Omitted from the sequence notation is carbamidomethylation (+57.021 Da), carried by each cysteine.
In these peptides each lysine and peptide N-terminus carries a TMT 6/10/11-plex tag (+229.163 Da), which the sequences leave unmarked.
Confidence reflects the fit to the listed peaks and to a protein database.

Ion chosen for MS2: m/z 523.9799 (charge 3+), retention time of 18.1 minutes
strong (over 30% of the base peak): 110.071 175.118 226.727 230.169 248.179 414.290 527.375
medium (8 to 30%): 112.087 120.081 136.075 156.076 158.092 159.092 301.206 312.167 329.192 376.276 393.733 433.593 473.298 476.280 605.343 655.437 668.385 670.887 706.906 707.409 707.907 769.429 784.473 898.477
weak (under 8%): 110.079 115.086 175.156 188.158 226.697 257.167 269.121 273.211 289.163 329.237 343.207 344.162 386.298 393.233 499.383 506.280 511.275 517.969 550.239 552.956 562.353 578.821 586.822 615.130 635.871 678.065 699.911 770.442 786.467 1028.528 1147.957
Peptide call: ALLQETSLRPGR (secure, 99%)
Modifications: only the fixed ones
Calculated monoisotopic mass: 1568.9201 Da
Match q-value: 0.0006
Taxon: Arabidopsis thaliana
Neutral mass: 1568.918 Da
Residues whose order the peaks leave open: S7-R9, P10-G11
Marked peaks:
| m/z | ion |
|---|---|
| 112.087 | immonium R-NH3 |
| 158.092 | y(1)-NH3+ |
| 175.118 | y(1)+ |
| 230.169 | whole tag |
| 273.211 | a(1)+ |
| 301.206 | b(1)+ |
| 312.167 | y(3)-NH3+ |
| 329.192 | y(3)+ |
| 343.207 | y(6)++ |
| 386.298 | a(2)+ |
| 393.733 | y(7)++ |
| 414.290 | b(2)+ |
| 499.383 | a(3)+ |
| 517.969 | parent-H2O+++ |
| 527.375 | b(3)+ |
| 578.821 | y(10)++ |
| 655.437 | b(4)+ |
| 668.385 | y(6)-NH3+ |
| 769.429 | y(7)-NH3+ |
| 770.442 | y(7)-NH3+ iso1 |
| 784.473 | b(5)+ |
| 898.477 | y(8)-NH3+ |

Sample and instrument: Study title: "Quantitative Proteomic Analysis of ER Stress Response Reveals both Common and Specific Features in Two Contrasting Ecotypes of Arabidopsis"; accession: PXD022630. Taxon: Arabidopsis thaliana. Conditions of this sample: material: whole seedlings. Proteins were subjected to digestion with trypsin. Spectra were acquired by HCD fragmentation; the instrument was Q Exactive.